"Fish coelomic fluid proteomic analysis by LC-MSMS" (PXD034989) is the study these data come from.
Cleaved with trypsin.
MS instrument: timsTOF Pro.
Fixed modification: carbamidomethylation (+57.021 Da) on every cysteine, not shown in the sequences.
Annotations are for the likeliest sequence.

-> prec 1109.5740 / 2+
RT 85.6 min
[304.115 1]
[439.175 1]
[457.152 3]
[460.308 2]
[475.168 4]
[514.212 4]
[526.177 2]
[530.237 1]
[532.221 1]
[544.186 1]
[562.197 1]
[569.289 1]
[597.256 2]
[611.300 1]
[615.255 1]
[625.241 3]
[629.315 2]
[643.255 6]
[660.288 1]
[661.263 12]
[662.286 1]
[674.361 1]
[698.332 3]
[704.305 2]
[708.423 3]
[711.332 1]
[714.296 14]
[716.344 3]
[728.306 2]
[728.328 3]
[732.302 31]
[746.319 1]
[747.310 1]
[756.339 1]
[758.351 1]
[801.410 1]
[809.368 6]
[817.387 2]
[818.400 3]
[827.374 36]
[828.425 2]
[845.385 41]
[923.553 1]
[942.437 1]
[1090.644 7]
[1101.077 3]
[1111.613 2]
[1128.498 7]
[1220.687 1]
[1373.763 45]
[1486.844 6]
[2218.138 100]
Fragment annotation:
| m/z | ion |
|---|---|
| 460.308 | y4 |
| 708.423 | y6 +TF |
| 1090.644 | y10 |
| 1373.763 | y13 +PGE |
| 1486.844 | y14 +L |
| 475.168 | b4 |
| 562.197 | b5 +S |
| 661.263 | b6 +V |
| 732.302 | b7 +A |
| 845.385 | b8 +L |
| 942.437 | b9 +P |
| 1128.498 | b11 +GE |
| 457.152 | b4-H2O |
| 544.186 | b5-H2O |
| 643.255 | b6-H2O |
| 714.296 | b7-H2O |
| 827.374 | b8-H2O |
| 704.305 | a7 |
| 817.387 | a8 |
| 2218.138 | parent |
| 304.115 | int. SES |
Possible sequences:
- EESESVALPGEPATLTFTVLK [fairly high]
Molecular formula: C99H160N22O35
Share of listed intensity explained: 85%
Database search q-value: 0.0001